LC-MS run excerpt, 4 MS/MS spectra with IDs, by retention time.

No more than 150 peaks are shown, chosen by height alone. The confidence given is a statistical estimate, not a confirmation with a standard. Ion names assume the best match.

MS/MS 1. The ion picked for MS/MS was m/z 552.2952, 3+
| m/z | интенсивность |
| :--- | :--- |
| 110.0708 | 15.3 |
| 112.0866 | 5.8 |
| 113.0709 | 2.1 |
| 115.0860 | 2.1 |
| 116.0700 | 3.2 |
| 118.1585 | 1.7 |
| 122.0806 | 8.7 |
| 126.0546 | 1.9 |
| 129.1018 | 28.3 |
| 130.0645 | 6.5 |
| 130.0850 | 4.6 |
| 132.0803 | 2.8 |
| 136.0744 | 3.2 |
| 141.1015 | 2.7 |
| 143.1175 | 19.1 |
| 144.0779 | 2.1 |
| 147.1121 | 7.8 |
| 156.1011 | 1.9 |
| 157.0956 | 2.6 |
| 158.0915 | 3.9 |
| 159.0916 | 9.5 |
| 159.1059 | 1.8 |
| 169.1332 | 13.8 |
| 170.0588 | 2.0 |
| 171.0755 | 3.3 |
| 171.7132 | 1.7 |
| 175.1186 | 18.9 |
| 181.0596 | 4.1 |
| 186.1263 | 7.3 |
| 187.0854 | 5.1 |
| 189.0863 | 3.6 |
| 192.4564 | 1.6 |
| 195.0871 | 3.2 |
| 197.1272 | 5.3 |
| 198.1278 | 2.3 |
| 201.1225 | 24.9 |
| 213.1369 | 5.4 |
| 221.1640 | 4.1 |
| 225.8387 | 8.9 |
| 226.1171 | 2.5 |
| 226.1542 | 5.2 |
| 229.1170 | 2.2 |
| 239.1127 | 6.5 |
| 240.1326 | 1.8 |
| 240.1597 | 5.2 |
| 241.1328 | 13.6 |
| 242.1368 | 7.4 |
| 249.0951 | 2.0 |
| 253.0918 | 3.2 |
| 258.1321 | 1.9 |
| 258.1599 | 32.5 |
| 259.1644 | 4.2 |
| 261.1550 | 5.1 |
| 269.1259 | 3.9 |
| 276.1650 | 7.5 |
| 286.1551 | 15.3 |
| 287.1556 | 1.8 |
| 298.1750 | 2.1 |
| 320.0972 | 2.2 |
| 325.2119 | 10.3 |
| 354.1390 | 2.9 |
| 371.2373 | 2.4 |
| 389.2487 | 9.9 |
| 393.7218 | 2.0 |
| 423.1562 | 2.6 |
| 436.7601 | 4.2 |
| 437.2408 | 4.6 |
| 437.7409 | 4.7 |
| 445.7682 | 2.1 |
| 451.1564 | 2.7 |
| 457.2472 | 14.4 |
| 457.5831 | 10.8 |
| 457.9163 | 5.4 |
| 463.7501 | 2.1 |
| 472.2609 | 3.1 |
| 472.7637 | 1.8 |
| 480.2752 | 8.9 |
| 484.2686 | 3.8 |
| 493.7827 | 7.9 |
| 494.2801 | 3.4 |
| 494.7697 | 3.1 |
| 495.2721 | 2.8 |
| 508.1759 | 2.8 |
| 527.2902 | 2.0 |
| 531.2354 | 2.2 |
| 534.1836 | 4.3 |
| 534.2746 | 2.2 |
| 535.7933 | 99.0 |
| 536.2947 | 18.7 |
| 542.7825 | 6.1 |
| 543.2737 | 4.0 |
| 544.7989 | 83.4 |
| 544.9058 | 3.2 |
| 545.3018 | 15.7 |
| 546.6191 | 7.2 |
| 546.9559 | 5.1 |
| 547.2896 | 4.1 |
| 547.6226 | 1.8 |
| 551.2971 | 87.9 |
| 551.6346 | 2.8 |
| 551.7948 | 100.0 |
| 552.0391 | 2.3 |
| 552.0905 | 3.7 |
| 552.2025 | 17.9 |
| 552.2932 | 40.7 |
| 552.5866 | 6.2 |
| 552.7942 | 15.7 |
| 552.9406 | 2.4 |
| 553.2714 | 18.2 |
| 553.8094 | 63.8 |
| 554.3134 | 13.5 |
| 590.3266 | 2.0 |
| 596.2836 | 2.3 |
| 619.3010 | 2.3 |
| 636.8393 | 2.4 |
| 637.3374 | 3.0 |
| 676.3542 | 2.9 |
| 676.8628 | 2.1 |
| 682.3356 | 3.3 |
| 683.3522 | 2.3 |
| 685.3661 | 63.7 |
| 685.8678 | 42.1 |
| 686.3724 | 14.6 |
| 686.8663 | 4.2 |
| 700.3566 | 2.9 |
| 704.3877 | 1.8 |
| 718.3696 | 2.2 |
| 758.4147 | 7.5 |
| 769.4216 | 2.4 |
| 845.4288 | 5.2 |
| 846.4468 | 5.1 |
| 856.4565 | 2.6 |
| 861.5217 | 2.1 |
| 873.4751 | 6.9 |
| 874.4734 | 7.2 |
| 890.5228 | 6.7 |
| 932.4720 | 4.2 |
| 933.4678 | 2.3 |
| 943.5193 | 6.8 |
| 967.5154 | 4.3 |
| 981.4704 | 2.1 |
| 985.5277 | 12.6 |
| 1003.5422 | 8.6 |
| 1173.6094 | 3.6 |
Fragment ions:
* 129.1018 = y1-H2O
* 130.0850 = y1-NH3
* 147.1121 = y1
* 159.0916 = W immonium
* 258.1599 = a2
* 259.1644 = a2+i
* 261.1550 = y2
* 286.1551 = b2
* 287.1556 = b2+i
* 298.1750 = internal PVT
* 371.2373 = y3-H2O
* 389.2487 = y3
* 457.2472 = y12³⁺
* 457.5831 = y12³⁺+i
* 457.9163 = y12³⁺+2i
* 463.7501 = y8-NH3²⁺
* 472.2609 = y8²⁺
* 472.7637 = y8²⁺+i
* 546.6191 = parent-NH3³⁺
* 546.9559 = parent-NH3³⁺+i
* 547.2896 = parent-NH3³⁺+2i
* 547.6226 = parent-NH3³⁺+3i
* 552.2932 = parent³⁺
* 619.3010 = y5
* 636.8393 = y11²⁺
* 637.3374 = y11²⁺+i
* 676.3542 = y12-H2O²⁺
* 685.3661 = y12²⁺
* 685.8678 = y12²⁺+i
* 686.3724 = y12²⁺+2i
* 700.3566 = y6-H2O
* 718.3696 = y6
* 943.5193 = y8
* 1173.6094 = y10
Suggested sequence: WVPVTEPKVDDKNK - 0.99
Precursor error: -5.3 ppm
Precursor neutral mass: 1653.864 Da

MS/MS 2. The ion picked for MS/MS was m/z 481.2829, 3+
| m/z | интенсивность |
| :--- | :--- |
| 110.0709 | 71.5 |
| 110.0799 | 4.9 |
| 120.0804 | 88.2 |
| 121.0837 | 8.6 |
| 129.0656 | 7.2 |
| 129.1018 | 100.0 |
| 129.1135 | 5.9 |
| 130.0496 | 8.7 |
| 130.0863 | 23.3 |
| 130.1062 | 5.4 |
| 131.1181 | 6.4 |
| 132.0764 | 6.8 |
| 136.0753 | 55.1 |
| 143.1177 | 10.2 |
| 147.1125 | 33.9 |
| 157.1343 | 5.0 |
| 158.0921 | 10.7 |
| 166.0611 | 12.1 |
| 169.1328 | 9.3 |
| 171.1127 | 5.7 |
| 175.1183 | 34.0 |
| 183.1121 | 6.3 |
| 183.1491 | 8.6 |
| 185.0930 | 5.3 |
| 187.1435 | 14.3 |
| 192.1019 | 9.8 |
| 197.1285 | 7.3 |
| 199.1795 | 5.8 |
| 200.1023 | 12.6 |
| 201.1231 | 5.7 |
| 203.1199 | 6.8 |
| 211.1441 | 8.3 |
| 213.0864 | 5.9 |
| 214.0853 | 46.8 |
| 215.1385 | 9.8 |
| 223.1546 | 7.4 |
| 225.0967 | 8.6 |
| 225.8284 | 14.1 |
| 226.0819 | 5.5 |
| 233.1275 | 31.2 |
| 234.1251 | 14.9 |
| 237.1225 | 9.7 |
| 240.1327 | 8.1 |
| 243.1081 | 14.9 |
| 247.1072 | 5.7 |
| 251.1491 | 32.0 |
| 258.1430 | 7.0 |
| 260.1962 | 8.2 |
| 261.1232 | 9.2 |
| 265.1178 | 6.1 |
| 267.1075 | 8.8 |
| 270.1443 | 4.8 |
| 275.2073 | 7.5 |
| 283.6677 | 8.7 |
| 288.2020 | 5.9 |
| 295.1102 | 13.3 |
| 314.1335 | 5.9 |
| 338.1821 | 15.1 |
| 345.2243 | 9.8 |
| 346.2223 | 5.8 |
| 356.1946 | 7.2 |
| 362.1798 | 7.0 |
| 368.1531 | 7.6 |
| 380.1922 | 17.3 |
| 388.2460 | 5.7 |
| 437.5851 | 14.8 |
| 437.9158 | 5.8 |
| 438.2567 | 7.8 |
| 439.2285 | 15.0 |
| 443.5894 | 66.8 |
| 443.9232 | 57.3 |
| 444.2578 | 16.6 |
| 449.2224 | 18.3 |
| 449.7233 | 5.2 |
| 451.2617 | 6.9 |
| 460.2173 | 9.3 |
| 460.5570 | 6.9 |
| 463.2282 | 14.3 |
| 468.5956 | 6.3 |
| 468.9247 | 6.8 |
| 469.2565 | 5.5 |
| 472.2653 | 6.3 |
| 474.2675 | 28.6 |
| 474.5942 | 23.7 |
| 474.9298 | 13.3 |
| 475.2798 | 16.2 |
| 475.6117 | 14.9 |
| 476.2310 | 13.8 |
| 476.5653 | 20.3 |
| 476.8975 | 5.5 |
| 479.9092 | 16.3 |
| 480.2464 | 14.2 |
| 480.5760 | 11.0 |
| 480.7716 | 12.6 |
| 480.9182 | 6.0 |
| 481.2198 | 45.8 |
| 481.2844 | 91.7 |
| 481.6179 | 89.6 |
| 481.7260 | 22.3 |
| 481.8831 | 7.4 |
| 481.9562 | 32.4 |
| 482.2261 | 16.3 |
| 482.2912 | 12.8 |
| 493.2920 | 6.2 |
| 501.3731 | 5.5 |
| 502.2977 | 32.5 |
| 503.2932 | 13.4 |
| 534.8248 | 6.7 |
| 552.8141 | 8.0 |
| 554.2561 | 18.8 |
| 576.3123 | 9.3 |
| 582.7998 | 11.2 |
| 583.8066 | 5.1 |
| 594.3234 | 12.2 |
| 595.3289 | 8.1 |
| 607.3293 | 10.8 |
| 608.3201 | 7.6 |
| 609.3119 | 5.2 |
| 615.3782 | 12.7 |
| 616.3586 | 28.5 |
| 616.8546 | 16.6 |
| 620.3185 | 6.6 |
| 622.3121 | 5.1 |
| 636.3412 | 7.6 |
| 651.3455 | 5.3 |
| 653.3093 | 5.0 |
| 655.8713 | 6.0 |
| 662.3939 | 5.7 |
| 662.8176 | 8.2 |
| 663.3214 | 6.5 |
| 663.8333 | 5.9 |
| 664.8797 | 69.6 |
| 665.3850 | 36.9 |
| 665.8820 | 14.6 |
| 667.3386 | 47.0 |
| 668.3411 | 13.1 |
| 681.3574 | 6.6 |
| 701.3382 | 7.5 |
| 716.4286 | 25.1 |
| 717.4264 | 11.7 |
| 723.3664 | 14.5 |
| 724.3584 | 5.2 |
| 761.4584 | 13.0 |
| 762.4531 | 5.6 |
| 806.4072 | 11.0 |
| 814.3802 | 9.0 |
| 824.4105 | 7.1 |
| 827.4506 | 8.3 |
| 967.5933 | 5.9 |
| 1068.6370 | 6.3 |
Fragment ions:
* 110.0709 = H immonium
* 129.1018 = y1-H2O
* 130.0863 = y1-NH3
* 136.0753 = Y immonium
* 147.1125 = y1
* 183.1491 = a2
* 211.1441 = b2
* 275.2073 = y2
* 338.1821 = internal LSH
* 356.1946 = b3-H2O
* 443.5894 = y11³⁺
* 443.9232 = y11³⁺+i
* 444.2578 = y11³⁺+2i
* 475.2798 = parent-H2O³⁺
* 475.6117 = parent-H2O³⁺+i
* 481.2844 = parent³⁺
* 481.6179 = parent³⁺+i
* 481.9562 = parent³⁺+2i
* 482.2912 = parent³⁺+3i
* 501.3731 = y4
* 534.8248 = y9²⁺
* 616.3586 = y10²⁺
* 616.8546 = y10²⁺+i
* 655.8713 = y11-H2O²⁺
* 664.8797 = y11²⁺
* 665.3850 = y11²⁺+i
* 665.8820 = y11²⁺+2i
* 967.5933 = y8
* 1068.6370 = y9
Suggested sequence: IPYTELSHIIKK - 0.99
Precursor error: -5.0 ppm
Precursor neutral mass: 1440.827 Da

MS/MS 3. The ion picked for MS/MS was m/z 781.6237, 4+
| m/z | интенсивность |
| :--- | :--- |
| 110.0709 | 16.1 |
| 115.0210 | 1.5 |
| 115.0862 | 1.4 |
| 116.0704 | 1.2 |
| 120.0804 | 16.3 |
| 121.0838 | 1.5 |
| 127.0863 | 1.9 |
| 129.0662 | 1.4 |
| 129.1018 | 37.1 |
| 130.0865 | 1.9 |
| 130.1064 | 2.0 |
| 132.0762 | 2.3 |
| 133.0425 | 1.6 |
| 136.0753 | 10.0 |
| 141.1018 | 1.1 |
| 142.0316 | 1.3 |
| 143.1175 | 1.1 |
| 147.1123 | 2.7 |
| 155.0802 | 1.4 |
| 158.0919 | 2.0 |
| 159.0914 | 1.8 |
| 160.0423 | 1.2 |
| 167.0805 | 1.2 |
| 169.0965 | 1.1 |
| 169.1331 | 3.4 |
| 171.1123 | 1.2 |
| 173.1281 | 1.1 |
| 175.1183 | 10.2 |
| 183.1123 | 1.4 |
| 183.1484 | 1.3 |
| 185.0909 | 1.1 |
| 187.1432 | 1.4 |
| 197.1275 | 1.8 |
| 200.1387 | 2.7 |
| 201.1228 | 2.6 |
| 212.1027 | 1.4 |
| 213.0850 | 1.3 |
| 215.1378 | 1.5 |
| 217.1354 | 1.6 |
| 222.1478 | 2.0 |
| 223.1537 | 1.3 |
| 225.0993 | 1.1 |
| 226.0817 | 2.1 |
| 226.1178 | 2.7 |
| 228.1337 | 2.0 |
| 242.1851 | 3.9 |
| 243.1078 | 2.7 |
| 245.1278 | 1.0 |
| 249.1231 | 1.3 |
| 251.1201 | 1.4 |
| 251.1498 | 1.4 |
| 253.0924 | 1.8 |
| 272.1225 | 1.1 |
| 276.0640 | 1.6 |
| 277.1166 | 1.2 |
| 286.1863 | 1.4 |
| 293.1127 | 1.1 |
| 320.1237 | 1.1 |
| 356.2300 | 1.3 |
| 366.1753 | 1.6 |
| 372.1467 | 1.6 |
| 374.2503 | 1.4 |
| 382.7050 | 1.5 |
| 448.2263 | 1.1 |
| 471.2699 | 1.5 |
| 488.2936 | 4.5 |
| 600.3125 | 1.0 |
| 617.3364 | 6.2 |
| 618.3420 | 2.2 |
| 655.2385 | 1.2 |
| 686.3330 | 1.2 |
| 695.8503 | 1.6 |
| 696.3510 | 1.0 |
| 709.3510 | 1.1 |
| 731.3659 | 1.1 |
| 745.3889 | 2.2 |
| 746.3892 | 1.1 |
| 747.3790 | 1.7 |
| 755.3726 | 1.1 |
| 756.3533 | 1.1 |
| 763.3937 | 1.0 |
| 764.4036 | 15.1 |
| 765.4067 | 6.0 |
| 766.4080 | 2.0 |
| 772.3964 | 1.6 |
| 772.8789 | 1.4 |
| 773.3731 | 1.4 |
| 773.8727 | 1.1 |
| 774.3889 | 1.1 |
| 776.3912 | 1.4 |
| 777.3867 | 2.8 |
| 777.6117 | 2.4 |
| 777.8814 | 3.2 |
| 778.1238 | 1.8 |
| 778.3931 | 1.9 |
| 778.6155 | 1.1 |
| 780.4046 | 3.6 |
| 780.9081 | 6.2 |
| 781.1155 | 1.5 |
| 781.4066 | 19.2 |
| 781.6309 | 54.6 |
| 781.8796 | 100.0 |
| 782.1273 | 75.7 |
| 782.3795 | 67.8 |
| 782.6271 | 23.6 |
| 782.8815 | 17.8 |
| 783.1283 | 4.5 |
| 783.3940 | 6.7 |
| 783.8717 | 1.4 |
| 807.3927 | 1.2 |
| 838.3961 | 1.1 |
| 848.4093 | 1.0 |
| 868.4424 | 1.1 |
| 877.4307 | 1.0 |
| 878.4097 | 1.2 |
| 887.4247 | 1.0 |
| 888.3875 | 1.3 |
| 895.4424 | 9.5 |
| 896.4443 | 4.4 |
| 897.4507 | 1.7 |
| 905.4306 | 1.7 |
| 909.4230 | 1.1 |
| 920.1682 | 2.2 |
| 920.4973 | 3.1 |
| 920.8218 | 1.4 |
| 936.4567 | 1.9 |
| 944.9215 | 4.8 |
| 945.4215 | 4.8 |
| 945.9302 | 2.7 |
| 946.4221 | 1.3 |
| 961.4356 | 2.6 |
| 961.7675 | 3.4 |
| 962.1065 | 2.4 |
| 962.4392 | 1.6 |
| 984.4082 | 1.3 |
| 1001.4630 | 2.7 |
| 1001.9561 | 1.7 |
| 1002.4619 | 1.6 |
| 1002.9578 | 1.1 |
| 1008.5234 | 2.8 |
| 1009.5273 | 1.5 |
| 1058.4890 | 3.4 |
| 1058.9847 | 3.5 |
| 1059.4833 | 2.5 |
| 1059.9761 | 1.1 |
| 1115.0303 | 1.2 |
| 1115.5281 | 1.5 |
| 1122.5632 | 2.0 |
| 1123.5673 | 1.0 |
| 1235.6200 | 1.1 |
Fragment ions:
* 110.0709 = H immonium
* 120.0804 = F immonium
* 121.0838 = F immonium+i
* 133.0425 = C(cam) immonium
* 136.0753 = Y immonium
* 158.0919 = y1-NH3
* 175.1183 = y1
* 187.1432 = internal TL-CO
* 197.1275 = internal TL-H2O
* 200.1387 = internal AK
* 215.1378 = internal TL
* 223.1537 = internal HL-CO
* 225.0993 = internal DH-CO
* 228.1337 = internal LN
* 242.1851 = b2
* 243.1078 = internal NQ
* 249.1231 = internal FE-CO
* 251.1498 = internal HL
* 253.0924 = internal DH
* 276.0640 = internal C[Carbamidomethyl]D
* 277.1166 = internal FE
* 286.1863 = y2-NH3
* 293.1127 = internal EY
* 356.2300 = b3
* 366.1753 = internal LDH
* 374.2503 = y3
* 382.7050 = y6²⁺
* 448.2263 = y7²⁺
* 471.2699 = y4-NH3
* 488.2936 = y4
* 600.3125 = y5-NH3
* 617.3364 = y5
* 618.3420 = y5+i
* 686.3330 = b11²⁺
* 747.3790 = y6-NH3
* 764.4036 = y6
* 765.4067 = y6+i
* 766.4080 = y6+2i
* 776.3912 = b6
* 781.6309 = parent⁴⁺
* 781.8796 = parent⁴⁺+i
* 782.1273 = parent⁴⁺+2i
* 782.3795 = parent⁴⁺+3i
* 807.3927 = b13²⁺
* 877.4307 = y7-H2O
* 878.4097 = y7-NH3
* 895.4424 = y7
* 896.4443 = y7+i
* 897.4507 = y7+2i
* 905.4306 = b7
* 936.4567 = y15-H2O²⁺
* 944.9215 = b15²⁺
* 945.4215 = b15²⁺+i
* 945.9302 = b15²⁺+2i
* 961.4356 = y23³⁺
* 961.7675 = y23³⁺+i
* 962.1065 = y23³⁺+2i
* 962.4392 = y23³⁺+3i
* 1001.4630 = b16²⁺
* 1001.9561 = b16²⁺+i
* 1002.4619 = b16²⁺+2i
* 1002.9578 = b16²⁺+3i
* 1008.5234 = y8
* 1009.5273 = y8+i
* 1058.4890 = b17²⁺
* 1058.9847 = b17²⁺+i
* 1059.4833 = b17²⁺+2i
* 1059.9761 = b17²⁺+3i
* 1115.0303 = b18²⁺
* 1115.5281 = b18²⁺+i
* 1122.5632 = y9
* 1123.5673 = y9+i
Suggested sequence: LKNQEYETLDHLEC[Carbamidomethyl]DLNLMFENAKR - 0.98
Precursor error: -4.6 ppm
Precursor neutral mass: 3122.466 Da

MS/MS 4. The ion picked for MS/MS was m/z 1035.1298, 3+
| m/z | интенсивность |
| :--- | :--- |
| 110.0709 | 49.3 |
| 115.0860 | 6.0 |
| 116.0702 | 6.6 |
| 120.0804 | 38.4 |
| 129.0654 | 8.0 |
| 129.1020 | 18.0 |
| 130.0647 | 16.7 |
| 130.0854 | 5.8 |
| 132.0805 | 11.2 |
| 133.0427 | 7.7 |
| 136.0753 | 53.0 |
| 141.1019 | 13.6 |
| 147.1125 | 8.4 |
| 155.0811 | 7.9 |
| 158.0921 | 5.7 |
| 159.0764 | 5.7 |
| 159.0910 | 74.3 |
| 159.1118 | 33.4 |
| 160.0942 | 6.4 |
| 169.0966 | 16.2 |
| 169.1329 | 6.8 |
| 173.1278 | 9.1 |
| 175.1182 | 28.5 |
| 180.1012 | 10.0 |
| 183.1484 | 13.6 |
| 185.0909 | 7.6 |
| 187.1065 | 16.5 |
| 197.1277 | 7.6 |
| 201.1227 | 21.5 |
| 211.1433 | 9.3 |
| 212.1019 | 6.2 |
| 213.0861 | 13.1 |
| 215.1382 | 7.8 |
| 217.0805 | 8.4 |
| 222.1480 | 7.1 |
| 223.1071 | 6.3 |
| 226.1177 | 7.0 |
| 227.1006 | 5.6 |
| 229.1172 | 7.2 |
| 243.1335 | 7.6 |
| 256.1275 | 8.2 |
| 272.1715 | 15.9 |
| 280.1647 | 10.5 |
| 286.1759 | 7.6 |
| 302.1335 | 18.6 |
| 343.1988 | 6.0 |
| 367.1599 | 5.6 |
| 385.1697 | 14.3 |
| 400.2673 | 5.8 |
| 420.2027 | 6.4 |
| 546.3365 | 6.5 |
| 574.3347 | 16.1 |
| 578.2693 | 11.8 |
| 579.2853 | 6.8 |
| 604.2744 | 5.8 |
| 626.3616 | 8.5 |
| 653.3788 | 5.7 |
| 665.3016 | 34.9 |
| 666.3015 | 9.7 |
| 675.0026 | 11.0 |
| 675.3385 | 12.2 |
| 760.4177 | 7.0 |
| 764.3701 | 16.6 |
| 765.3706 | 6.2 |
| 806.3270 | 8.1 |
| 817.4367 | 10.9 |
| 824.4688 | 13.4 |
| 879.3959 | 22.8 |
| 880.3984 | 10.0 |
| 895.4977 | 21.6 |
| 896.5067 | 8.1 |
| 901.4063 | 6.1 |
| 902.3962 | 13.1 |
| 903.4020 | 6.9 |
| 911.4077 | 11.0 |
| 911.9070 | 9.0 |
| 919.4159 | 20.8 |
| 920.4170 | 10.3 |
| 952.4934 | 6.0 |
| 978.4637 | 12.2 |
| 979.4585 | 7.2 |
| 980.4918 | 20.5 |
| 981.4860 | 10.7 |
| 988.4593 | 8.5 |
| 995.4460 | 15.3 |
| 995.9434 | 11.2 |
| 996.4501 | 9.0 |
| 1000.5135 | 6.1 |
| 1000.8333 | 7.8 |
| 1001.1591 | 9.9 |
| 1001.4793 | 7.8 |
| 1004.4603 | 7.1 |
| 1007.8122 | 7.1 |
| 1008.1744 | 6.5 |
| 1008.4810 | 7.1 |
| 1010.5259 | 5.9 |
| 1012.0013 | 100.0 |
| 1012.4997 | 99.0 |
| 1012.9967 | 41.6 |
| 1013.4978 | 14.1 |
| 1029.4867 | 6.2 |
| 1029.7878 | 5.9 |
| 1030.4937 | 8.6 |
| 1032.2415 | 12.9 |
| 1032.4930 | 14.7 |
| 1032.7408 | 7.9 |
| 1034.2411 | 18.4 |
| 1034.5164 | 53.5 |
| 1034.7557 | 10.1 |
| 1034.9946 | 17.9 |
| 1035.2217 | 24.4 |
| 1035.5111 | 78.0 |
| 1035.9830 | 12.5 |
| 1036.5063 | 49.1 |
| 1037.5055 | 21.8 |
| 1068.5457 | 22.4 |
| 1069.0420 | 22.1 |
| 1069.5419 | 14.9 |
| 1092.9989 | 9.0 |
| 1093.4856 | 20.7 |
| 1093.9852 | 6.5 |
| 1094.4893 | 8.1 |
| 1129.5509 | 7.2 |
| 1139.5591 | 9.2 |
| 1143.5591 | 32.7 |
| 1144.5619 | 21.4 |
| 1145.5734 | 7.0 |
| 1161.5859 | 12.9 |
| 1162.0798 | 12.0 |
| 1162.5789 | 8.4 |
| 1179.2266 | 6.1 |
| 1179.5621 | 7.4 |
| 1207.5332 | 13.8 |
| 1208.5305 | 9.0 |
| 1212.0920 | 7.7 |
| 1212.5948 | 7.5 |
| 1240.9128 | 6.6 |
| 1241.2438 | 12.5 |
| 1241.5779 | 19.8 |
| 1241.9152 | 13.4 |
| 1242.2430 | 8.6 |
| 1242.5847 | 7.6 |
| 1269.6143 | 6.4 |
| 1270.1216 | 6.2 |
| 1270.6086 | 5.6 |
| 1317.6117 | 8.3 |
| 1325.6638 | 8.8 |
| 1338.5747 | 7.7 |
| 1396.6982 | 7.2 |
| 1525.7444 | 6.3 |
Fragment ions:
* 120.0804 = F immonium
* 133.0427 = C(cam) immonium
* 158.0921 = y1-NH3
* 175.1182 = y1
* 197.1277 = b2-CH4SO
* 302.1335 = internal DVS
* 420.2027 = y3
* 578.2693 = y5
* 604.2744 = b6
* 665.3016 = y6
* 666.3015 = y6+i
* 764.3701 = y7
* 765.3706 = y7+i
* 806.3270 = b8
* 879.3959 = y8
* 880.3984 = y8+i
* 901.4063 = b9-H2O
* 902.3962 = b9-NH3
* 903.4020 = b9-NH3+i
* 919.4159 = b9
* 920.4170 = b9+i
* 978.4637 = y9
* 979.4585 = y9+i
* 1093.4856 = y10
* 1094.4893 = y10+i
* 1129.5509 = b11
* 1207.5332 = y11
* 1208.5305 = y11+i
* 1338.5747 = y12
Suggested sequence: LM[Oxidation]SANASDLPLSIEC[Carbamidomethyl]FMNDVDVSGTMNR - 0.99
Precursor error: -2.9 ppm
Precursor neutral mass: 3102.368 Da

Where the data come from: The sample under study is from Homo sapiens. PBAF (expressed in Expi293F cells) mixed 1:1 with acetylated nucleosome plus ADP-BeF3, cross-linked with DSS, acetone precipitated, reduced, alkylated, trypsin digested, C18 desalted; EASY-nLC, Q Exactive DDA, pLink2 analysis. Sample conditions: strain: Expi293F; material: purified recombinant PBAF complex bound to acetylated nucleosome; treatment: DSS cross-linking with ADP-BeF3. The digesting enzyme was trypsin. The fragmentation method was HCD, and the measurements were made on Q Exactive.